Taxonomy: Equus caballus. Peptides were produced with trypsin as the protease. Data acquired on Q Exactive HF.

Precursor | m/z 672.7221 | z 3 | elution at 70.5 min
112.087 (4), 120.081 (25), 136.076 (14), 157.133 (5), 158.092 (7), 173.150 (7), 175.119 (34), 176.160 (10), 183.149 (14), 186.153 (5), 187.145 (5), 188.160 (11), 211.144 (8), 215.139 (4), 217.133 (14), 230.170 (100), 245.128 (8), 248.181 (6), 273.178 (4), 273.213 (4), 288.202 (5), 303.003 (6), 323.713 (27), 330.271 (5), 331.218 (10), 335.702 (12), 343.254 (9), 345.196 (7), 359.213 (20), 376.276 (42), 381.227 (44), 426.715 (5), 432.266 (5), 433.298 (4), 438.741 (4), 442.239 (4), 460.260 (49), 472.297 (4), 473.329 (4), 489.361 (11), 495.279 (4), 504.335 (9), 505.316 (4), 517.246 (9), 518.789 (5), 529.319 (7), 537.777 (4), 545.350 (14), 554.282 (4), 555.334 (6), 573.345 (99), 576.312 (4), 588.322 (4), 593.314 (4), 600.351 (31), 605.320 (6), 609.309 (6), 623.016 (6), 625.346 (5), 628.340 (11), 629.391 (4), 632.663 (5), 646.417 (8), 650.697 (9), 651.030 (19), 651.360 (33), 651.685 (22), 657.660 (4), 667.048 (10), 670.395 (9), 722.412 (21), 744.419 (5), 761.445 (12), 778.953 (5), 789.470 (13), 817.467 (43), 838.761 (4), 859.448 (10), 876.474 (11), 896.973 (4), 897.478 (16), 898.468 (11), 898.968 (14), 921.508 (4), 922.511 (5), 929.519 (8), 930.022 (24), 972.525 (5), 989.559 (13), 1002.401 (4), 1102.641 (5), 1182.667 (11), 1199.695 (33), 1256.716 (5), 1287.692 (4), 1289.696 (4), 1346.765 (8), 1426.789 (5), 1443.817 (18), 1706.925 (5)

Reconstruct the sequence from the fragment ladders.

The 3+ precursor ion, m/z 672.7221, has neutral mass 2015.144 Da.

y-ion series, C-terminus onward, starting at 19.018 (water plus a proton):
y1 175.119: +156.101 = R
y3 646.417: +471.298 = a gap consistent with K(+229.16) + N
y4 761.445: +115.028 = D
y5 876.474: +115.029 = D
y6 989.559: +113.085 = L/I
y7 1102.641: +113.082 = L/I
y8 1199.695: +97.054 = P
y9 1346.765: +147.070 = F
y10 1443.817: +97.052 = P
Gap from the last y ion to MH+: 572.33 = a gap, left open

b ladder, starting at 1.007 for a proton, read from the N-terminus:
b1 359.213: +358.206 = E with the terminal +229.16
b2 460.260: +101.047 = T
b3 573.345: +113.085 = L/I
b4 670.395: +97.050 = P
b5 817.467: +147.072 = F

Combined: (tmt)-ETLPFPLLDD[471.298 Da]R. These steps give only the mass of each gap. Each L may be isoleucine.

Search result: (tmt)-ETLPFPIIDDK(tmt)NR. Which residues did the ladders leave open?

- K(tmt)N: calculated 471.301, observed 471.298
Calculated mass 2015.146 Da; observed 2015.144 Da.

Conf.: near certain, 99%
Peak annotations:
- immonium R-NH3, 112.087
- immonium F, 120.081
- y_1-NH3+, 158.092
- y_1+, 175.119
- internal-LP-CO, 183.149
- internal-TL-CO, 187.145
- internal-LP, 211.144
- internal-TL, 215.139
- internal-PF-CO, 217.133
- whole tag, 230.170
- internal-PF, 245.128
- y_3++, 323.713
- a_1+, 331.218
- b_1+, 359.213
- y_4++, 381.227
- a_2+, 432.266
- y_5++, 438.741
- b_2+, 460.260
- y_6++, 495.279
- a_3+, 545.350
- internal-PIIDD, 554.282
- b_3-H2O+, 555.334
- b_3+, 573.345
- internal-DDK(tmt), 588.322
- y_8++, 600.351
- y_3-NH3+, 629.391
- y_3+, 646.417
- p-NH3+++, 667.048
- b_4+, 670.395
- y_10++, 722.412
- y_4-NH3+, 744.419
- y_4+, 761.445
- y_11++, 778.953
- a_5+, 789.470
- b_5+, 817.467
- y_5-NH3+, 859.448
- y_5+, 876.474
- y_6-NH3+, 972.525
- y_6+, 989.559
- y_7+, 1102.641
- y_8-NH3+, 1182.667
- y_8+, 1199.695
- y_9+, 1346.765
- y_10-NH3+, 1426.789
- y_10+, 1443.817